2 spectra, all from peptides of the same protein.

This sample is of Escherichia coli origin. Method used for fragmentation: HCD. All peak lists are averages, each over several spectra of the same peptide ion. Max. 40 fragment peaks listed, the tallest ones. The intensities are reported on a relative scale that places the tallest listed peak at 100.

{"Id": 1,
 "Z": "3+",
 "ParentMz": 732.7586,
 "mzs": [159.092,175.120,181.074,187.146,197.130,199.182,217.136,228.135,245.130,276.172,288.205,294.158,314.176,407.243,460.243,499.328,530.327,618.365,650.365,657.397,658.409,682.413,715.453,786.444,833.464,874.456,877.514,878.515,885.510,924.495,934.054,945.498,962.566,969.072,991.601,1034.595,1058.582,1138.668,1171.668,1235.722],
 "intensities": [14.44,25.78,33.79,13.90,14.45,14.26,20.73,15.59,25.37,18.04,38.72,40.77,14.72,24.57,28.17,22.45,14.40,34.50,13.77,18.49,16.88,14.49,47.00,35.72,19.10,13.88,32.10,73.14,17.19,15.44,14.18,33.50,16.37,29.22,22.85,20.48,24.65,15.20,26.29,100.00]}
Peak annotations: 175.12 y1, 288.21 y2, 715.45 y6, 878.52 y7, 991.60 y8, 1138.67 y9, 1235.72 y10, 618.37 y10++, 682.41 y11++, 969.07 y16++, 1034.60 y17++, 833.46 b7, 217.14 PF-CO internal, 245.13 PF internal, 276.17 FK internal, 314.18 ALE internal
Peptide: KMALELFKPFIYGKLELR (prob. 99%)

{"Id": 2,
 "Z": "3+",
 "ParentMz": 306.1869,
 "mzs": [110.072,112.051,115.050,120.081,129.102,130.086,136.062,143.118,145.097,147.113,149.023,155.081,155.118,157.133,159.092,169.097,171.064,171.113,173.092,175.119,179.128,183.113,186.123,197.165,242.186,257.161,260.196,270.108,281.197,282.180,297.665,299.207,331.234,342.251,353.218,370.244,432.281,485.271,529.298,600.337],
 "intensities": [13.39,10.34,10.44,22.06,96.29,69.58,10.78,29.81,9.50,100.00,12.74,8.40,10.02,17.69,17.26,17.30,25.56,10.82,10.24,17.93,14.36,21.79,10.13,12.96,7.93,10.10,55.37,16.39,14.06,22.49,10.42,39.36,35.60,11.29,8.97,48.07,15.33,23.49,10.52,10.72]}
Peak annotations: 147.11 y1, 260.20 y2, 331.23 y3, 432.28 y4, 186.12 b2, 299.21 b3, 370.24 b4, 485.27 b5, 129.10 y1-H2O, 130.09 y1-NH3, 242.19 y2-H2O, 529.30 y5-H2O, 600.34 y6-H2O, 169.10 b2-NH3, 281.20 b3-H2O, 282.18 b3-NH3, 353.22 b4-NH3, 342.25 a4, 143.12 GL-CO internal, 145.10 TA-CO internal, 155.08 TA-H2O internal, 171.11 GL internal, 173.09 TA internal
Peptide: KGLADTALK (prob. 99%)

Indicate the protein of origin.
DNA-directed RNA polymerase subunit beta' (rpoC, P0A8T7).

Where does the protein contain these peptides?
KMALELFKPFIYGKLELR (371-388), KGLADTALK (781-789).

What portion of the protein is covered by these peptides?
The peptides cover 27 of the 1407 residues, i.e. 2%.